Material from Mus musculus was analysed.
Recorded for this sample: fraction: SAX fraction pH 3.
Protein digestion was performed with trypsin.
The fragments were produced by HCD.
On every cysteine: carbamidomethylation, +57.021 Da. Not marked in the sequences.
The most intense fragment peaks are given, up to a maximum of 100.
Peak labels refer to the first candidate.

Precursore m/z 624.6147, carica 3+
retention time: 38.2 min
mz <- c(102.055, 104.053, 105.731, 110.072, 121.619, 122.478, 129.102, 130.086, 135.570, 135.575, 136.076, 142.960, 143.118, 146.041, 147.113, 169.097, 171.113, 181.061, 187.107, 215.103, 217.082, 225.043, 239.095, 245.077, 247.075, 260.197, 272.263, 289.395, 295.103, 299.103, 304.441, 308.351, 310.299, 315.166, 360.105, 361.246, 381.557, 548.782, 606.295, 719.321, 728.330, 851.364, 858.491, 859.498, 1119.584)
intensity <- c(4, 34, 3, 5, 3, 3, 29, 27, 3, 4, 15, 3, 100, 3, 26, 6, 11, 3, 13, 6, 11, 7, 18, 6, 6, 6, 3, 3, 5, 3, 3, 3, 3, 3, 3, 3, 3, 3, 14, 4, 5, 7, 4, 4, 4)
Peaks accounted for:
ion	m/z
E immonium	102.055
M immonium	104.053
y1-H2O	129.102
y1-NH3	130.086
Y immonium	136.076
a2	143.118
y1	147.113
b2	171.113
int(DE-CO)	217.082
int(DE)	245.077
int(MD)	247.075
y2	260.197
int(DED)	360.105
y3	361.246
y9^2+	548.782
y10^2+	606.295
y12-H2O^2+	719.321
y12^2+	728.330
y14^2+	851.364
Top candidate: GIMDEDDACGRQYTLK, probability 90%
Modified residues: only the fixed ones | Formula: C76H122N22O29S2 | Bond coverage: 7 of 15 | Protein: Junction plakoglobin (Jup, Q02257) | Protein positions: 41-56 | Taxon: Mus musculus | Measured neutral mass: 1870.822 Da | Residues whose order the peaks leave open: G1-I2, M3-D4, E5-D6, A8-Y13